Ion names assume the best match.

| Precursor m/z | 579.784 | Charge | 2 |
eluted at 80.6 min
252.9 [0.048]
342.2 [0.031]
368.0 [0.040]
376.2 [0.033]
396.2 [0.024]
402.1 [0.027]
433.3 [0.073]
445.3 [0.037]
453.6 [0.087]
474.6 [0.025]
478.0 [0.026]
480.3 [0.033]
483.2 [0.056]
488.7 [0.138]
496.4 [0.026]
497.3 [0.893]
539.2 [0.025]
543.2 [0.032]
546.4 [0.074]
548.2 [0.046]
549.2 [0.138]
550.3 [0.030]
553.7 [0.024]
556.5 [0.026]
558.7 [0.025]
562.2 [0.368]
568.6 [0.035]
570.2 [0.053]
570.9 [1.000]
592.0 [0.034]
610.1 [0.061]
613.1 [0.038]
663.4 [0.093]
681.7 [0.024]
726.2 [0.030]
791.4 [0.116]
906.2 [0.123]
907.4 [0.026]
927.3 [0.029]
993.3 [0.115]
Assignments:
mz,ion
252.9,y2 +SF
368.0,y3 +D
610.1,y5 +NQ
402.1,b2 +[TMT6plex]-TA
549.2,b3 +F
663.4,b4 +N
791.4,b5 +Q
906.2,b6 +D
993.3,b7 +S
478.0,y4-H2O
592.0,y5-H2O
570.9,precursor-H2O++
550.3,b3 isotope
907.4,b6 isotope
Sequences that fit: {"[TMT6plex]-TAFNQDSF": "confident"}
Modifications: a TMT 6/10/11-plex tag on the N-terminus; Molecular formula: C49[13C]4H76N11[15N]O17; Calculated monoisotopic mass: 1157.5556 Da; Explained intensity: 45%; Precursor neutral mass: 1157.553 Da; Peptide ends: one end was not made by the enzyme; Order not fixed by the main ion series: T1-A2

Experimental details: The biological material was derived from Mus musculus. Sample details: material: jejunal tissue. Digestion of the proteins employed trypsin. Spectra were recorded on Orbitrap Fusion Lumos using CID fragmentation. Expect fragment mass errors of up to 0.5 m/z.